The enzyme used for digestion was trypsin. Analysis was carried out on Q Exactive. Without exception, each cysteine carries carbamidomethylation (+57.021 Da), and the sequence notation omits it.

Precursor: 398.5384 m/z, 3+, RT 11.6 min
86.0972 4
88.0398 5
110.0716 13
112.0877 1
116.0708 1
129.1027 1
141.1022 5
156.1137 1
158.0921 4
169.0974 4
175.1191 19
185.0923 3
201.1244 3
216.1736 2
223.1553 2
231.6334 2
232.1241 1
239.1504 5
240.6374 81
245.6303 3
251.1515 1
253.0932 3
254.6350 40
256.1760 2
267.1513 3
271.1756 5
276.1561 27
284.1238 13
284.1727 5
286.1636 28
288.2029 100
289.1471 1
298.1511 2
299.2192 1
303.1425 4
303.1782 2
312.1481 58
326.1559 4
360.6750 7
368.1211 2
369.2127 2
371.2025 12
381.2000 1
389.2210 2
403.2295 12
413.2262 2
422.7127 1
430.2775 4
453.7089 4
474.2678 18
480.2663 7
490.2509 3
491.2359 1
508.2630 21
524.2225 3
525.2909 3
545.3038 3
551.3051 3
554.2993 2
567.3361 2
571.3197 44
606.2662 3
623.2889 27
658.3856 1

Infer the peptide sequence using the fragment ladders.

The precursor ion at m/z 398.5384 carries charge 3+, so its neutral mass is 1192.593 Da.

In the y series, reading runs from the C-terminus and begins at water plus a proton (19.018):
y1 175.1191: +156.1013 = R
y2 288.2029: +113.0838 = L/I
y3 403.2295: +115.0266 = D
y4 474.2678: +71.0383 = A
y5 571.3197: +97.0519 = P
Going from the last y ion to the whole peptide (MH+): 622.28 = a gap of unknown composition

Beginning at a proton (1.007), read the b ions from the N-terminus:
b2 256.1760: +255.1687 = possibly R + V (order not shown)
b3 371.2025: +115.0265 = D
b4 508.2630: +137.0605 = H
b5 623.2889: +115.0259 = D

Result: [255.1687 Da]DHDPADLR, incomplete where a mass is shown. L stands for leucine or isoleucine, which have the same mass.

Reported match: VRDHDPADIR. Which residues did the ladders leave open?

VR weighs 255.170, for the gap of 255.1687.
The peptide's calculated mass is 1192.595 Da.

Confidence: near certain
Ions assigned: Imm-L/I (86.0972); Imm-D (88.0398); Imm-H (110.0716); Imm-R-NH3 (112.0877); int(PA-CO) (141.1022); y1-NH3 (158.0921); int(PA) (169.0974); y1 (175.1191); b2-NH3 (239.1504); b4-H2O^2 (245.6303); int(DH) (253.0932); b4^2 (254.6350); b2 (256.1760); y2-NH3 (271.1756); int(DPA) (284.1238); y5^2 (286.1636); y2 (288.2029); b5-H2O^2 (303.1425); b5^2 (312.1481); b6^2 (360.6750); int(DHD) (368.1211); b3 (371.2025); y3 (403.2295); b8^2 (453.7089); y4 (474.2678); a4 (480.2663); b4-H2O (490.2509); b4-NH3 (491.2359); b4 (508.2630); int(RDHD) (524.2225); y5 (571.3197); b5-NH3 (606.2662); b5 (623.2889)